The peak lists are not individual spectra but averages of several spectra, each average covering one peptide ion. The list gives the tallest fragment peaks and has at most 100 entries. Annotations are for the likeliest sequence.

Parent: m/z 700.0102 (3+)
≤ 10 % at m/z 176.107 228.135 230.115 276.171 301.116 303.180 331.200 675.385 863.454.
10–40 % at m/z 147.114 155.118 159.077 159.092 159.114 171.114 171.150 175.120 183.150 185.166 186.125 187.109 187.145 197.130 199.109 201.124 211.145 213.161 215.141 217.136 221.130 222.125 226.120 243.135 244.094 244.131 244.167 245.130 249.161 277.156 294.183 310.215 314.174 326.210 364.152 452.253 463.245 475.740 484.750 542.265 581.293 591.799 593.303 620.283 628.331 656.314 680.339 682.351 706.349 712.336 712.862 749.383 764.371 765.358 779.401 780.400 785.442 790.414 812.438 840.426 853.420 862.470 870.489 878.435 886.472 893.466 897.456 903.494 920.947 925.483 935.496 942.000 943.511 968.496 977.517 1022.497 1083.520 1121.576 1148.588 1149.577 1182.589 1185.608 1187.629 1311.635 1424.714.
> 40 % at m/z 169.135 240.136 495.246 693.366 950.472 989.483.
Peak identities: 147.114 y1 +K, 294.183 y2 +F, 452.253 y4 +GT, 581.293 y5 +E, 712.336 y6 +M, 840.426 y7 +K, 897.456 y8 +G, 968.496 y9 +A, 484.750 y9 2+, 1083.520 y10 +D, 542.265 y10 2+, 1182.589 y11 +V, 591.799 y11 2+, 1311.635 y12 +E, 656.314 y12 2+, 1424.714 y13 +L, 712.862 y13 2+, 920.947 y16 2+ +PTW[+31.9898], 276.171 y2-H2O, 277.156 y2-NH3, 950.472 y9-H2O, 475.740 y9-H2O 2+, 240.136 b2-H2O, 244.094 internal DAG, 159.092 imm(W)
First choice: EKPTW[+31.9898]LEVDAGKMEGTFK, 0.99
Molecular formula: C93H144N22O31S; Theoretical neutral mass: 2097.0089 Da; Bond coverage: 13 of 17; From protein: Small ribosomal subunit protein uS4 (rpsD, P0A7V8); Protein positions: 166-183; Organism: Escherichia coli; Stretches of unproven order: E1-K2, P3-W5, G15-T16

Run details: Sample source (organism): Escherichia coli. MS/MS fragmentation: HCD.